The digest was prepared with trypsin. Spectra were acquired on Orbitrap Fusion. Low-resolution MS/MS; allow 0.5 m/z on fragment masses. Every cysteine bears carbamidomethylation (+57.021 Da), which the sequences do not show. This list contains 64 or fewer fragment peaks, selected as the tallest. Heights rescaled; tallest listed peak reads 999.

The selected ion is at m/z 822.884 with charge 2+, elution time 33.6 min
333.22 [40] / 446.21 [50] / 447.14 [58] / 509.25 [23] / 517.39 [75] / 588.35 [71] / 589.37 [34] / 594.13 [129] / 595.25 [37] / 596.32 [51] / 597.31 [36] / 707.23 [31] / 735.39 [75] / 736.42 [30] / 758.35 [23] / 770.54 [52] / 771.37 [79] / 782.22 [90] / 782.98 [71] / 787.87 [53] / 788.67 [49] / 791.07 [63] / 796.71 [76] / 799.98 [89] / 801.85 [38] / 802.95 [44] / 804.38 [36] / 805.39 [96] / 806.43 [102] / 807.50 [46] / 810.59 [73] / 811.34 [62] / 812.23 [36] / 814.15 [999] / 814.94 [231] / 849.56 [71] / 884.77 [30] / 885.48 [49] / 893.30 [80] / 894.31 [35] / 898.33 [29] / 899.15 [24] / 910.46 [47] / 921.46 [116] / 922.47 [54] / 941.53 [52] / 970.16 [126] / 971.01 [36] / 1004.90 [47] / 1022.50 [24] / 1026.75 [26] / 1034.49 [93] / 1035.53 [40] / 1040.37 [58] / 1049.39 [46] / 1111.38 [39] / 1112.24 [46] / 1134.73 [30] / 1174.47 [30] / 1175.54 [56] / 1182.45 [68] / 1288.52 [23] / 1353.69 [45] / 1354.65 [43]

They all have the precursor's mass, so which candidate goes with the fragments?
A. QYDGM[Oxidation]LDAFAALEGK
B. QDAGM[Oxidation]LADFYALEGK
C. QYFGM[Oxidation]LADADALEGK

Pick A, QYDGM[Oxidation]LDAFAALEGK.

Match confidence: secure
Fragment assignments: 333.22 -> y3; 517.39 -> y5; 588.35 -> y6; 735.39 -> y7; 806.43 -> y8; 921.46 -> y9; 1034.49 -> y10; 1353.69 -> y13; 910.46 -> b8; 447.14 -> b4-NH3; 594.13 -> b5-NH3; 707.23 -> b6-NH3; 893.30 -> b8-NH3; 1040.37 -> b9-NH3; 1111.38 -> b10-NH3; 1182.45 -> b11-NH3; 811.34 -> a7; 814.15 -> p-H2O^2+; 589.37 -> y6 isotope; 595.25 -> b5-NH3 isotope; 736.42 -> y7 isotope; 807.50 -> y8 isotope; 894.31 -> b8-NH3 isotope; 922.47 -> y9 isotope; 1035.53 -> y10 isotope; 1354.65 -> y13 isotope